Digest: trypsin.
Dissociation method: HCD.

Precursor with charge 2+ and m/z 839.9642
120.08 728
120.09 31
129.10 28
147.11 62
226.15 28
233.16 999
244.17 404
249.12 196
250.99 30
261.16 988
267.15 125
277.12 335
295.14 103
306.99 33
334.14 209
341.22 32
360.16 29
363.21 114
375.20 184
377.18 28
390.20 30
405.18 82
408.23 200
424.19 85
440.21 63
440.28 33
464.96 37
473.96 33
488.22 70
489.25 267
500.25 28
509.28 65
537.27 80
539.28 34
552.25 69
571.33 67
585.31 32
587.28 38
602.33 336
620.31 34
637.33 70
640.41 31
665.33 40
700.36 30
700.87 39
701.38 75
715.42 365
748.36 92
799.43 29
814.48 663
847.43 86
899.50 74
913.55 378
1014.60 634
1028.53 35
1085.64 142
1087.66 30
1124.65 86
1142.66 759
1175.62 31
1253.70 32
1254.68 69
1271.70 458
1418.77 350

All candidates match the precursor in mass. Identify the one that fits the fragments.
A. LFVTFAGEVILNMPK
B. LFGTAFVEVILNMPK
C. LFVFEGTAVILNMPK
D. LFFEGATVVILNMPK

It is D, LFFEGATVVILNMPK.

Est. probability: 99%
Interpreted peaks:
- 147.11: y1
- 244.17: y2
- 375.20: y3
- 489.25: y4
- 602.33: y5
- 715.42: y6
- 814.48: y7
- 913.55: y8
- 1014.60: y9
- 1085.64: y10
- 1142.66: y11
- 1271.70: y12
- 1418.77: y13
- 261.16: b2
- 408.23: b3
- 537.27: b4
- 665.33: b6
- 129.10: y1-H2O
- 226.15: y2-H2O
- 585.31: y5-NH3
- 1124.65: y11-H2O
- 1253.70: y12-H2O
- 1254.68: y12-NH3
- 701.38: y13-NH3^2
- 748.36: b7-H2O
- 847.43: b8-H2O
- 233.16: a2
- 509.28: a4
- 637.33: a6
- 249.12: int. FE-CO
- 267.15: int. FF-CO
- 277.12: int. FE
- 295.14: int. FF
- 334.14: int. FEG
- 341.22: int. ILN
- 405.18: int. FEGA
- 424.19: int. FFE
- 120.08: immonium F